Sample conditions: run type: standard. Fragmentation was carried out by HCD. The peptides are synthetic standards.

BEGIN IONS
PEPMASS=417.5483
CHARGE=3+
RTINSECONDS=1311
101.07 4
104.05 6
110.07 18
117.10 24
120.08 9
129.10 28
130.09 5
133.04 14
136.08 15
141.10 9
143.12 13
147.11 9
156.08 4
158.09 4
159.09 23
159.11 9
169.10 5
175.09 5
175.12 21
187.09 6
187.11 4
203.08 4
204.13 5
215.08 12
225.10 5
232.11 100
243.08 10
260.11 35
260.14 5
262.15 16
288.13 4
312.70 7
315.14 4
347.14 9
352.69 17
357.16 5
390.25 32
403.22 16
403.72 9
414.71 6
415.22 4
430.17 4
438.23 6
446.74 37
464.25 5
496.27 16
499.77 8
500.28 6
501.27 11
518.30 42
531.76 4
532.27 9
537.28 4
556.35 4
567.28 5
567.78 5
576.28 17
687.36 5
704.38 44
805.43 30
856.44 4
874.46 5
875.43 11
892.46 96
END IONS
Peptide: VC(+57.02)VSTWQKSR
Probability correct: 99%
Chemical formula: C53H87N17O16S
Theoretical neutral mass: 1249.6237 Da
Mass error: -0.5 ppm
Share of listed intensity explained: 70%
Measured neutral mass: 1249.623 Da
Order not shown by the fragments: none
Fragment ions: immonium Q = 101.07, immonium C(cam) = 133.04, y_1-NH3 = 158.09, immonium W = 159.09, int. VS-CO = 159.11, int. VS-H2O = 169.10, y_1 = 175.12, int. VS = 187.11, a_2 = 232.11, b_2 = 260.11, int. TW-CO = 260.14, y_2 = 262.15, int. TW = 288.13, int. WQ = 315.14, int. C(+57.02)VS = 347.14, y_5^2 = 352.69, y_3 = 390.25, y_6^2 = 403.22, y_7^2 = 446.74, y_8^2 = 496.27, y_4-NH3 = 501.27, y_4 = 518.30, y_9-H2O^2 = 567.28, y_9-NH3^2 = 567.78, y_9^2 = 576.28, y_5-NH3 = 687.36, y_5 = 704.38, y_6 = 805.43, y_7-H2O = 874.46, y_7-NH3 = 875.43, y_7 = 892.46